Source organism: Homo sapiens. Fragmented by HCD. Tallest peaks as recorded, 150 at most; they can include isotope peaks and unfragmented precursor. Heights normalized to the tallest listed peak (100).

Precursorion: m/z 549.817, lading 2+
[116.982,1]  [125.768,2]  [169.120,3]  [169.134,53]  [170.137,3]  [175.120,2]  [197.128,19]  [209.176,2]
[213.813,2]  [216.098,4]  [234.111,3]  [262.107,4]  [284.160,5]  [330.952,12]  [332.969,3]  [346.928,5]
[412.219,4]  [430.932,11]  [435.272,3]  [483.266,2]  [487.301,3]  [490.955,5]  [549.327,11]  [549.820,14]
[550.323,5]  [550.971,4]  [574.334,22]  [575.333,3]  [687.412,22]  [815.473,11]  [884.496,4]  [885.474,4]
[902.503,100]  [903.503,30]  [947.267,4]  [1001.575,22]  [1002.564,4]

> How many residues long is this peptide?
Number of residues: 10.

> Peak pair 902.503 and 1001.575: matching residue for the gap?
The separation is 99.072, consistent with valine (V) at residue mass 99.068.

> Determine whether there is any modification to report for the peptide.
None to report.

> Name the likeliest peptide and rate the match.
1) PVSQLSQAIR (99%)

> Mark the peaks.
a2+ = 169.134 | a2+ isotope = 170.137 | y1+ = 175.120 | b2+ = 197.128 | internal SQ = 216.098 | b3+ = 284.160 | b4+ = 412.219 | y4+ = 487.301 | precursor++ = 549.820 | precursor++ isotope = 550.323 | y5+ = 574.334 | y5+ isotope = 575.333 | y6+ = 687.412 | y7+ = 815.473 | y8-H2O+ = 884.496 | y8-NH3+ = 885.474 | y8+ = 902.503 | y8+ isotope = 903.503 | y9+ = 1001.575

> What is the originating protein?
Centrosomal protein of 170 kDa protein B (CEP170B, Q9Y4F5), residues 1439 to 1448.

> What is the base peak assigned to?
Ion: y8+. m/z: 902.503. Corresponds to the last 8 residues (SQLSQAIR), charge 1+.